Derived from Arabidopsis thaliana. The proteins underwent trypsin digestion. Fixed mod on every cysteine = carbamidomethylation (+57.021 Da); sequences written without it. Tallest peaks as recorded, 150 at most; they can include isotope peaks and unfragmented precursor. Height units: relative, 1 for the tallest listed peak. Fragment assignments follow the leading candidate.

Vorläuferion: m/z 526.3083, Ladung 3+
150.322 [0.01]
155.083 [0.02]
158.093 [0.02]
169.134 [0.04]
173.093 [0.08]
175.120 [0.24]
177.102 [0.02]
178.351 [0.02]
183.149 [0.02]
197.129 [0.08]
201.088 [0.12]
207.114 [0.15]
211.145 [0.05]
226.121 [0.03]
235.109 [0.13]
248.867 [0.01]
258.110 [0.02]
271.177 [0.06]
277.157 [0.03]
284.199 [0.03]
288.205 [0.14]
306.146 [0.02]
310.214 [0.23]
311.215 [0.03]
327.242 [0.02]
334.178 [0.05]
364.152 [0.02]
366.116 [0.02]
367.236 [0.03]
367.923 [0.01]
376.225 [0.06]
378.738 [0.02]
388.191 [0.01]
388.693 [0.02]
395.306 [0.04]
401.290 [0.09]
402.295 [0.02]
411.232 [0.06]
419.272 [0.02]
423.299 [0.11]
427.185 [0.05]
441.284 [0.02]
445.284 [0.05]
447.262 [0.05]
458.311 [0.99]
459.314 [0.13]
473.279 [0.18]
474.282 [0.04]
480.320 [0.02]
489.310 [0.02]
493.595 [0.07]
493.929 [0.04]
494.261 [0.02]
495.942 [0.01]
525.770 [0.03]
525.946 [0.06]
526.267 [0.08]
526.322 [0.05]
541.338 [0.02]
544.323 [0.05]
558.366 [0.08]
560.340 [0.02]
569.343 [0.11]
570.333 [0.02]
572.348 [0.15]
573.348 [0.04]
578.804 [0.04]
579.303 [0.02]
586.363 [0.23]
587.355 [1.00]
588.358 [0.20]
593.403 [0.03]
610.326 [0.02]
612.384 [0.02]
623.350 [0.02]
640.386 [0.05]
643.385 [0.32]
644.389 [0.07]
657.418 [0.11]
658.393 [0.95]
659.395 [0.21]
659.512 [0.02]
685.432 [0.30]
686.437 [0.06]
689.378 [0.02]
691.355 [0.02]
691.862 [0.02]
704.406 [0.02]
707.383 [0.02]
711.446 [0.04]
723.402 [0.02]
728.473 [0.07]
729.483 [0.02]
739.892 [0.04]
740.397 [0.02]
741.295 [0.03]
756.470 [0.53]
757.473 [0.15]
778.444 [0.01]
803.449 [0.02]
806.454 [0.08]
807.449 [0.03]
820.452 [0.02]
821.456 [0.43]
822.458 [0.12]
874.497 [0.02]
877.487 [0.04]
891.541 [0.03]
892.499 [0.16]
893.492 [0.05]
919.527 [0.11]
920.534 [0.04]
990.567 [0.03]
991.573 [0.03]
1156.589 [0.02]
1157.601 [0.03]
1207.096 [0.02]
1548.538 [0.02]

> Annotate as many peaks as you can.
| m/z | ion |
|---|---|
| 158.093 | y1-NH3 |
| 169.134 | internal-PV-CO |
| 173.093 | internal-AE-CO |
| 175.120 | y1 |
| 183.149 | a2 |
| 197.129 | internal-PV |
| 201.088 | internal-AE |
| 207.114 | internal-AY-CO |
| 211.145 | b2 |
| 235.109 | internal-AY |
| 258.110 | internal-AEG |
| 271.177 | y2-NH3 |
| 277.157 | internal-LY |
| 284.199 | internal-GLI |
| 288.205 | y2 |
| 306.146 | internal-AYA |
| 310.214 | b3 |
| 311.215 | b3+i |
| 334.178 | internal-YVA |
| 364.152 | internal-YAE |
| 376.225 | internal-VLY |
| 395.306 | a4 |
| 401.290 | y3 |
| 402.295 | y3+i |
| 411.232 | y7(2+) |
| 423.299 | b4 |
| 441.284 | y4-NH3 |
| 447.262 | internal-LYVA |
| 458.311 | y4 |
| 459.314 | y4+i |
| 473.279 | internal-PVLY |
| 474.282 | internal-PVLY+i |
| 558.366 | a5 |
| 569.343 | y5-H2O |
| 570.333 | y5-NH3 |
| 572.348 | internal-PVLYV |
| 573.348 | internal-PVLYV+i |
| 586.363 | b5 |
| 587.355 | y5 |
| 588.358 | y5+i |
| 640.386 | y6-H2O |
| 643.385 | internal-PVLYVA |
| 644.389 | internal-PVLYVA+i |
| 658.393 | y6 |
| 659.395 | y6+i |
| 685.432 | b6 |
| 686.437 | b6+i |
| 728.473 | a7 |
| 729.483 | a7+i |
| 756.470 | b7 |
| 757.473 | b7+i |
| 803.449 | y7-H2O |
| 821.456 | y7 |
| 822.458 | y7+i |
| 891.541 | a8 |
| 892.499 | y8 |
| 919.527 | b8 |
| 920.534 | b8+i |
| 990.567 | b9 |

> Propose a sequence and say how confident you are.
* LPVLYVAYAEGLIR - high